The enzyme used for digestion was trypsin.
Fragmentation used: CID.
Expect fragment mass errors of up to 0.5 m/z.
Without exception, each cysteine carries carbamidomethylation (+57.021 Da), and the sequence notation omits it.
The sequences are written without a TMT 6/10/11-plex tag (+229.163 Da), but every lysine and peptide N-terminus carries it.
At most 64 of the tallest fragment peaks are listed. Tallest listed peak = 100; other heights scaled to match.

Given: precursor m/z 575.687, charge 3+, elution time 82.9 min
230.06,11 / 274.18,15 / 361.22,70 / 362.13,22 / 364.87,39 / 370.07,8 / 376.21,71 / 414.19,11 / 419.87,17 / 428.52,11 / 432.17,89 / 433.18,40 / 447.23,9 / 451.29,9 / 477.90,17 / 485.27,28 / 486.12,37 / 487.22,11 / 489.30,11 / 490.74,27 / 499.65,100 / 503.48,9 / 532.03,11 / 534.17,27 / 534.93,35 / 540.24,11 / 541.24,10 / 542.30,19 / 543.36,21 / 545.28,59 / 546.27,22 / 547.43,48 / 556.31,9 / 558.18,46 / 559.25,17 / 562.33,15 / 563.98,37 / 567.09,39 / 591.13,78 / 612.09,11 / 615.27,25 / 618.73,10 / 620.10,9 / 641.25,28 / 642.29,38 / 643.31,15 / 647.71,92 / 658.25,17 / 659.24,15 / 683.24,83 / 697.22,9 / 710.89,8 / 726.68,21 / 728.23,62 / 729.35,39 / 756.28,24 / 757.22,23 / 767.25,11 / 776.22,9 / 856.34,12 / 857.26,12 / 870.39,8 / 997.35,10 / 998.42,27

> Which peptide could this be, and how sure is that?
LAQVSPELLLASVR
Confidence: 0.99
Runners-up: none

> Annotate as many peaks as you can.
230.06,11 [none] / 274.18,15 [y2] / 361.22,70 [y3] / 362.13,22 [y3 iso1] / 364.87,39 [none] / 370.07,8 [none] / 376.21,71 [none] / 414.19,11 [b2] / 419.87,17 [none] / 428.52,11 [none] / 432.17,89 [y4] / 433.18,40 [none] / 447.23,9 [none] / 451.29,9 [none] / 477.90,17 [b7++] / 485.27,28 [none] / 486.12,37 [none] / 487.22,11 [none] / 489.30,11 [none] / 490.74,27 [none] / 499.65,100 [y9++] / 503.48,9 [none] / 532.03,11 [none] / 534.17,27 [none] / 534.93,35 [none] / 540.24,11 [none] / 541.24,10 [none] / 542.30,19 [b3] / 543.36,21 [none] / 545.28,59 [y5] / 546.27,22 [y5 iso1] / 547.43,48 [none] / 556.31,9 [none] / 558.18,46 [none] / 559.25,17 [none] / 562.33,15 [none] / 563.98,37 [none] / 567.09,39 [none] / 591.13,78 [b9++] / 612.09,11 [none] / 615.27,25 [none] / 618.73,10 [none] / 620.10,9 [none] / 641.25,28 [b4] / 642.29,38 [none] / 643.31,15 [none] / 647.71,92 [b10++] / 658.25,17 [y6] / 659.24,15 [none] / 683.24,83 [b11++] / 697.22,9 [none] / 710.89,8 [none] / 726.68,21 [b12++] / 728.23,62 [b5] / 729.35,39 [none] / 756.28,24 [none] / 757.22,23 [none] / 767.25,11 [none] / 776.22,9 [b13++] / 856.34,12 [none] / 857.26,12 [none] / 870.39,8 [none] / 997.35,10 [y9] / 998.42,27 [none]

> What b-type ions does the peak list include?
b2, b3, b4, b5, b7, b9, b10, b11, b12 and b13.

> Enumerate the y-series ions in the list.
y2, y3, y4, y5, y6 and y9.

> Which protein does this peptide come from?
Exportin-T (XPOT, O43592), residues 415 to 428.

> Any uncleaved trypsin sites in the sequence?
None were missed.